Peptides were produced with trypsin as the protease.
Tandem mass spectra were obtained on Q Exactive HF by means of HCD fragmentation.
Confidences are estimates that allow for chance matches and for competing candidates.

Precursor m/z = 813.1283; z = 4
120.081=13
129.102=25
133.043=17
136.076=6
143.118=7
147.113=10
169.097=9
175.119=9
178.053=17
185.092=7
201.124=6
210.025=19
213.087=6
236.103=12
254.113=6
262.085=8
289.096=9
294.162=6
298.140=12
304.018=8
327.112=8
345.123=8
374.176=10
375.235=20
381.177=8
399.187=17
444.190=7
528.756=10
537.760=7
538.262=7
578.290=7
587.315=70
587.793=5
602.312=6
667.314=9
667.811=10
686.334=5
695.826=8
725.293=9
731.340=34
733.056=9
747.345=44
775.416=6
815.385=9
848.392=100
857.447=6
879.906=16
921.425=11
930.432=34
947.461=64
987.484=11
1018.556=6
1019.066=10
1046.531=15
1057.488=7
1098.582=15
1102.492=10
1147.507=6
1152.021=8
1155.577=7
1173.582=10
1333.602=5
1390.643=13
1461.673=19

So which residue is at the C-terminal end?
R, arginine.

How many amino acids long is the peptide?
Length: 29 residues.

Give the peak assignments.
- y1+, 175.119
- y3+, 375.235
- y5+, 587.315
- y5++, 294.162
- y6+, 747.345
- y6++, 374.176
- y7+, 848.392
- y8+, 947.461
- y9+, 1046.531
- y12+, 1390.643
- y12++, 695.826
- b9+, 987.484
- b10++, 537.760
- b11+, 1173.582
- b12+, 1333.602
- b12++, 667.314
- b13+, 1461.673
- b13++, 731.340
- b15++, 815.385
- b16++, 879.906
- b17++, 930.432
- b20++, 1102.492
- b21++, 1152.021
- b10-H2O++, 528.756
- b11-H2O+, 1155.577
- b11-H2O++, 578.290
- b17-H2O++, 921.425
- int PA, 169.097
- int PS, 185.092
- int VT, 201.124
- int PD, 213.087
- int TC(+57.02), 262.085
- int C(+57.02)Q, 289.096
- int PAE, 298.140
- int PSC(+57.02)-H2O, 327.112
- int PSC(+57.02), 345.123
- int PAET, 399.187
- int PSC(+57.02)V, 444.190
- Imm-C(cam), 133.043
- b10++ isotope, 538.262
- b12++ isotope, 667.811

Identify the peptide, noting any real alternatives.
GPVHLHC(+57.02)SVSVC(+57.02)QPAETPSC(+57.02)VVTC(+57.02)PDLSR [very high, 99%]

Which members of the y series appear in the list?
y1, y3, y5, y6, y7, y8, y9 and y12.